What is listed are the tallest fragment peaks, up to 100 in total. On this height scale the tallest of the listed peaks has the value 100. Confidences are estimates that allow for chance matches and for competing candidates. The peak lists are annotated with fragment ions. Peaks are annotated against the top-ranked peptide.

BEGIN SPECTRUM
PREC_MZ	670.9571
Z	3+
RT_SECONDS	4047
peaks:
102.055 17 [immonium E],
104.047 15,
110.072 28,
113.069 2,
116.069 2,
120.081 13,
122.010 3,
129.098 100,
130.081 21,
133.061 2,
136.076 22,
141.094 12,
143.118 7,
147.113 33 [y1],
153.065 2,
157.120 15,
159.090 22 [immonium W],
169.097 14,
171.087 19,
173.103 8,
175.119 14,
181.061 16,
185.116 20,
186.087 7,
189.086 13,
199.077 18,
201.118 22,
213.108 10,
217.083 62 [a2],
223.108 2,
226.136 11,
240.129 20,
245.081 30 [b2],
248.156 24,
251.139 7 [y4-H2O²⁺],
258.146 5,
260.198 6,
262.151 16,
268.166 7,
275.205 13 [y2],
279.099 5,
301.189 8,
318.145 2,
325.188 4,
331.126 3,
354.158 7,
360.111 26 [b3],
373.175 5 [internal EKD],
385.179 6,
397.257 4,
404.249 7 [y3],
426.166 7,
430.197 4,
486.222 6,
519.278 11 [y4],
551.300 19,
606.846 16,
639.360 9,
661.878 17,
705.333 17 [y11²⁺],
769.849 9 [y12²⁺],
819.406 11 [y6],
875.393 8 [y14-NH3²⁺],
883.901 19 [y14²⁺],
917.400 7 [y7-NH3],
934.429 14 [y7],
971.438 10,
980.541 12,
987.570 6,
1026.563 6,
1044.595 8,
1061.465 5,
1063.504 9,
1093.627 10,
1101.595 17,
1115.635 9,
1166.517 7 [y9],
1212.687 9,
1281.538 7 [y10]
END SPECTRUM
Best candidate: DEDLEKDTMDNWDEKK [near certain, 99%]
Chemical formula: C83H127N21O35S
Monoisotopic mass: 2009.8524 Da
Mass error: -1.5 ppm
Matched intensity: 32%
Bond coverage: 12 of 15
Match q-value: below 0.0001
Source protein: Zinc finger CCCH domain-containing protein 15 (ZC3H15, Q5H7N8)
Protein positions: 143-158
Protein's organism: Gallus gallus

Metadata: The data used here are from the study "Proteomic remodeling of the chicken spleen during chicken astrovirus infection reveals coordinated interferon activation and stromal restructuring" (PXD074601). Biological source: Gallus gallus. The enzyme used for digestion was trypsin. Measurements were performed with Q Exactive as the instrument.